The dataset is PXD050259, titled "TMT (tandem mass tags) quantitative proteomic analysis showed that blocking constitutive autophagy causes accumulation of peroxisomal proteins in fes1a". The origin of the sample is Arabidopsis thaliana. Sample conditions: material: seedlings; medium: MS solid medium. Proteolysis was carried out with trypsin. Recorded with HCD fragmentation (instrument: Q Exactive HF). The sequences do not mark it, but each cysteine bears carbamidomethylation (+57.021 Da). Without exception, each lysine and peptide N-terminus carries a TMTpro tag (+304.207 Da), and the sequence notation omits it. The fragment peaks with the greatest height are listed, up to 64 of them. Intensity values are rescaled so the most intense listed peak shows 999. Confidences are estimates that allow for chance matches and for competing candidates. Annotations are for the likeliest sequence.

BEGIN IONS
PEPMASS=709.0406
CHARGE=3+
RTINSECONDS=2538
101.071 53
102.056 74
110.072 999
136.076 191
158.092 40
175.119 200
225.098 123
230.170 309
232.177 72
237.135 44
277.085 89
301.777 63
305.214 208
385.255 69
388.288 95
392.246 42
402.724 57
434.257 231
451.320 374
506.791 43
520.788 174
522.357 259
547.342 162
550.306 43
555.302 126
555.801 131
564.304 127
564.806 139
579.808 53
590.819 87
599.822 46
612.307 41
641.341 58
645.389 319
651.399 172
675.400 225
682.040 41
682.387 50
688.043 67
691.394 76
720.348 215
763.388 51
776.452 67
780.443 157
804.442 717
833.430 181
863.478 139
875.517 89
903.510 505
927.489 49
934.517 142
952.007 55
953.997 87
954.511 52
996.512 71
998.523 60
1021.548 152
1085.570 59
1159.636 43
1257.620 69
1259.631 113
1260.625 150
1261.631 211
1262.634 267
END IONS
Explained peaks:
m/z 451.320: y1
m/z 522.357: y2
m/z 651.399: y3
m/z 780.443: y4
m/z 998.523: y6
m/z 434.257: b1
m/z 547.342: b2
m/z 675.400: b3
m/z 804.442: b4
m/z 903.510: b5
m/z 520.788: b6^2+
m/z 564.304: b7^2+
m/z 599.822: b8^2+
m/z 863.478: y5-CH4SO
m/z 934.517: y6-CH4SO
m/z 1021.548: y7-CH4SO
m/z 555.302: b7-H2O^2+
m/z 590.819: b8-H2O^2+
m/z 776.452: a4
m/z 875.517: a5
m/z 225.098: internal-HS
m/z 237.135: internal-VH
m/z 277.085: internal-M[+15.9949]E
m/z 101.071: imm Q
m/z 102.056: imm E
m/z 110.072: imm H
m/z 305.214: whole tag
m/z 555.801: b7-H2O^2+ 13C
m/z 564.806: b7^2+ 13C
Top candidate: ELQEVHSAM[+15.9949]EEAK
Posterior probability: 0.99
Mods: oxidation on M9 | Molecular formula: C78[13C]14H151N19[15N]4O31S | Theoretical neutral mass: 2124.1018 Da | Error: -0.9 ppm | Residues the ladder does not order: none